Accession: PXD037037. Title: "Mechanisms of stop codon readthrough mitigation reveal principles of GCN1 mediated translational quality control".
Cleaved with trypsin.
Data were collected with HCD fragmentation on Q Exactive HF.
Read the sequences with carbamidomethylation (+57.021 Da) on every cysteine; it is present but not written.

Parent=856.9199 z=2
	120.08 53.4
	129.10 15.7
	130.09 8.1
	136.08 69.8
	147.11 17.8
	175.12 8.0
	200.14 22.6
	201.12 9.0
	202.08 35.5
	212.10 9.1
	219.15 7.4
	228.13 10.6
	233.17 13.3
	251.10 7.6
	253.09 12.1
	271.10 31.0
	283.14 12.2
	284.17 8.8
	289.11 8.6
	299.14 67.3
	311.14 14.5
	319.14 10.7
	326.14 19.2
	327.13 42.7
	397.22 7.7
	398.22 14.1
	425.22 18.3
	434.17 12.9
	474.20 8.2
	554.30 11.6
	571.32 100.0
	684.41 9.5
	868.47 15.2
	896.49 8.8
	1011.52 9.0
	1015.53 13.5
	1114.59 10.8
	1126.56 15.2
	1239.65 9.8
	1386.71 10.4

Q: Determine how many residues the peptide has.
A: Length: 14 residues.

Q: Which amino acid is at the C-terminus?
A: Lysine [K].

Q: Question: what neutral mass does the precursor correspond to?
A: Result 1711.825 Da; calc: (m/z − 1.00728) × 2.

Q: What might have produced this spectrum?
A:
  YYFLDDGTNLLNHK (prob. 99%)

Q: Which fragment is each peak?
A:
ion	m/z
Imm-F	120.08
y1-H2O	129.10
y1-NH3	130.09
Imm-Y	136.08
y1	147.11
internal NL-CO	200.14
internal NL	228.13
internal YF-CO	283.14
y2	284.17
a2	299.14
internal YF	311.14
b2	327.13
y3	398.22
b3	474.20
y8	896.49
y9	1011.52
y10	1126.56
y11	1239.65
y12	1386.71